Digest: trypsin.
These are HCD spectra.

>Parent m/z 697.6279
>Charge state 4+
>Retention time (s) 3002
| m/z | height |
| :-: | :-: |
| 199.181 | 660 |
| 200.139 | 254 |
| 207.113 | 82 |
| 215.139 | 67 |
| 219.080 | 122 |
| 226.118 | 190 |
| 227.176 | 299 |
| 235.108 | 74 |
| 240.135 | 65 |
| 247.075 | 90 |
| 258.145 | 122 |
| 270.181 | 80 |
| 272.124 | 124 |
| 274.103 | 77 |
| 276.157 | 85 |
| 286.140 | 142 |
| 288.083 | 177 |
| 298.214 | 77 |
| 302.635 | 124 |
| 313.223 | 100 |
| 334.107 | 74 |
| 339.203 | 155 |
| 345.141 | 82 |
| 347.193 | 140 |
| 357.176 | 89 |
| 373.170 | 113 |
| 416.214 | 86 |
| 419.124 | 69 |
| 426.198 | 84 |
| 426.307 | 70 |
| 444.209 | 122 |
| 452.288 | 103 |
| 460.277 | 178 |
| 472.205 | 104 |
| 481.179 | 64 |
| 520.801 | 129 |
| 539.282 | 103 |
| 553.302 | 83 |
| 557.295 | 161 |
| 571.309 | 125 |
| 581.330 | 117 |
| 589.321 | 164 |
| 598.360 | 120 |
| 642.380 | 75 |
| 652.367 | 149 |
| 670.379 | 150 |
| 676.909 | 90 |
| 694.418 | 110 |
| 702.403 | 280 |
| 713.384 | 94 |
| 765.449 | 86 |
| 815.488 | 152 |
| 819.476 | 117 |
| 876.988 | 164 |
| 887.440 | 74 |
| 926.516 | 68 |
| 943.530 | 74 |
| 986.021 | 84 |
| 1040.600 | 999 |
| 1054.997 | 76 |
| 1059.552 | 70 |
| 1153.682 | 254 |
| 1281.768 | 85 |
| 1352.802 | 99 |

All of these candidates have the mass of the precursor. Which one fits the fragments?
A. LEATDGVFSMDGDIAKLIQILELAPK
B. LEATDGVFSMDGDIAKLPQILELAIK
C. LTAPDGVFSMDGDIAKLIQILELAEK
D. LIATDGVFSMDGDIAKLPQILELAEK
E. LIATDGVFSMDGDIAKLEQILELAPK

D
Match counts for b and y ions: 2 for A, 1 for B, 8 for C, 21 for D and 14 for E.

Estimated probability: 0.99
Peaks accounted for: 199.181 -> a2 | 200.139 -> internal AK | 207.113 -> internal FS-CO | 219.080 -> internal SM | 226.118 -> internal PQ | 227.176 -> b2 | 235.108 -> internal FS | 247.075 -> internal MD | 258.145 -> y2-H2O | 272.124 -> internal DGV | 274.103 -> internal TDG | 276.157 -> y2 | 286.140 -> internal GDI | 288.083 -> internal DGD | 298.214 -> b3 | 313.223 -> internal IAK | 334.107 -> internal SMD | 339.203 -> internal LPQ | 345.141 -> internal ATDG | 347.193 -> y3 | 357.176 -> internal GDIA | 373.170 -> internal TDGV | 419.124 -> internal MDGD | 426.307 -> internal IAKL | 452.288 -> internal LPQI | 460.277 -> y4 | 481.179 -> internal FSMD | 520.801 -> y9²⁺ | 553.302 -> b6-H2O | 571.309 -> b6 | 581.330 -> internal PQILE | 589.321 -> y5 | 642.380 -> a7 | 652.367 -> b7-H2O | 670.379 -> b7 | 676.909 -> y12²⁺ | 694.418 -> internal PQILEL | 702.403 -> y6 | 815.488 -> y7 | 819.476 -> y15²⁺ | 876.988 -> y16²⁺ | 926.516 -> y8-NH3 | 943.530 -> y8 | 986.021 -> y18²⁺ | 1040.600 -> y9 | 1059.552 -> y19²⁺ | 1153.682 -> y10 | 1281.768 -> y11 | 1352.802 -> y12